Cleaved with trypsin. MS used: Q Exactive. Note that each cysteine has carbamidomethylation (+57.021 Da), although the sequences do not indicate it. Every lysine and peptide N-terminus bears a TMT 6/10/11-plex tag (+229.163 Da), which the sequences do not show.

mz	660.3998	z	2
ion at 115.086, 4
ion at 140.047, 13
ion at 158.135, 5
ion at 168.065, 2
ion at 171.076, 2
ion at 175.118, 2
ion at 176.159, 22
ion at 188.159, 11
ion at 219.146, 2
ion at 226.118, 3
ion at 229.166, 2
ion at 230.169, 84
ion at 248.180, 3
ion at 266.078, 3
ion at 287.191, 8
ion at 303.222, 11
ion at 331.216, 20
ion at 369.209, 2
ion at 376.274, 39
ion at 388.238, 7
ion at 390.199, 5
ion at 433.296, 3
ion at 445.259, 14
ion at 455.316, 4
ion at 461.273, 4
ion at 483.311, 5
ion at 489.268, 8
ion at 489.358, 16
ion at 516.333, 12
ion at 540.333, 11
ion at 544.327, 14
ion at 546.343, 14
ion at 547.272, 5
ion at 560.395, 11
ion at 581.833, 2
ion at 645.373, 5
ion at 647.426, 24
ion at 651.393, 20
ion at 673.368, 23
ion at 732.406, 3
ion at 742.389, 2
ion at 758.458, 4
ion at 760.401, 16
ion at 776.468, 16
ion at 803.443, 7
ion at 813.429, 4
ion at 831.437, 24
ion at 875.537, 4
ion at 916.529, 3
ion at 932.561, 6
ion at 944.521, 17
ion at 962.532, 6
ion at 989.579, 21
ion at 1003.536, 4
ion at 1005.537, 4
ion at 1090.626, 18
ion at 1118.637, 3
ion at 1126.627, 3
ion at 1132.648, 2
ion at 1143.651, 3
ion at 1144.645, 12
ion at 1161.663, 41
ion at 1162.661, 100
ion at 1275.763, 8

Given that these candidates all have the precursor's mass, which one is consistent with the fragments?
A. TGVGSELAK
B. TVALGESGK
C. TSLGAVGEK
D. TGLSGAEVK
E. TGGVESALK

Candidate E: TGGVESALK.

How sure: near certain, 99%
Peak annotations:
mz,ion
230.169,whole tag
376.274,y1
831.437,b7
647.426,y4
673.368,b5
989.579,y8
651.393,p-H2O++
331.216,b1
944.521,b8
776.468,y5
760.401,b6
489.358,y2
544.327,b4
445.259,b3
516.333,a4
303.222,a1
560.395,y3
388.238,b2
803.443,a7
932.561,y7
645.373,a5
875.537,y6
813.429,b7-H2O
758.458,y5-H2O
916.529,a8
732.406,a6
742.389,b6-H2O